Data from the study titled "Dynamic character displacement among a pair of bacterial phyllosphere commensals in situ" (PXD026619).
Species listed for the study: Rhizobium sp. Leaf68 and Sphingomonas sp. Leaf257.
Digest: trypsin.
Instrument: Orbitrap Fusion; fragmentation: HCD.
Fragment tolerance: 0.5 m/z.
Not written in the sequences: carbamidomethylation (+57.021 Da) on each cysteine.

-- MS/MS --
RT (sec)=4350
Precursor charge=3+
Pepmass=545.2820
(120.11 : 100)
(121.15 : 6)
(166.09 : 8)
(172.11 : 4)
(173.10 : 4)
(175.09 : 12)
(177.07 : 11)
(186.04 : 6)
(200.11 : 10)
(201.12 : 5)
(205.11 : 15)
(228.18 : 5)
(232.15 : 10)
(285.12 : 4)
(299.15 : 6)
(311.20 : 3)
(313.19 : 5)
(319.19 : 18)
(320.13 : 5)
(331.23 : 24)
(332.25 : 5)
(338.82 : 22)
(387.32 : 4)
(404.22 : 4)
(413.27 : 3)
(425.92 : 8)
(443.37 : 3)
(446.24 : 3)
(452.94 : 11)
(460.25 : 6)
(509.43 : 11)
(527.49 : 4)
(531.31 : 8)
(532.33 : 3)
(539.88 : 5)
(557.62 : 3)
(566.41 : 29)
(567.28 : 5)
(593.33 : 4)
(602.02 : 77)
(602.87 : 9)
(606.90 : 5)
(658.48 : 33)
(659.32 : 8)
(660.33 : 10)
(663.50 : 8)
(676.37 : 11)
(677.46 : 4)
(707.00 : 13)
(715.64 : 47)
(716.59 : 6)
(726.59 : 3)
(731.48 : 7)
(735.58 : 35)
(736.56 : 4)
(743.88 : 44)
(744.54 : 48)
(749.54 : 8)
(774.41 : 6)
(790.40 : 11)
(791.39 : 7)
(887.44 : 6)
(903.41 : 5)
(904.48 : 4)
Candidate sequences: {"FGNLANILDTEDRR": 0.99}
Modifications: none
Formula: C69H112N22O24
Calculated monoisotopic mass: 1632.8220 Da
Intensity explained: 61%
Bonds covered: 11 of 13
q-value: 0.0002
Peaks accounted for: 120.11 immonium F, 602.02 y10^2, 715.64 y12^2, 743.88 y13^2, 658.48 y11^2, 566.41 y9^2, 331.23 y2, 338.82 y5^2, 319.19 b3, 205.11 b2, 175.09 y1, 509.43 y8^2, 177.07 a2, 452.94 y7^2, 676.37 y5, 166.09 y2^2, 887.44 y7-NH3, 313.19 y2-H2O, 677.46 y5 isotope, 404.22 a4, 446.24 y3, 413.27 b8-H2O^2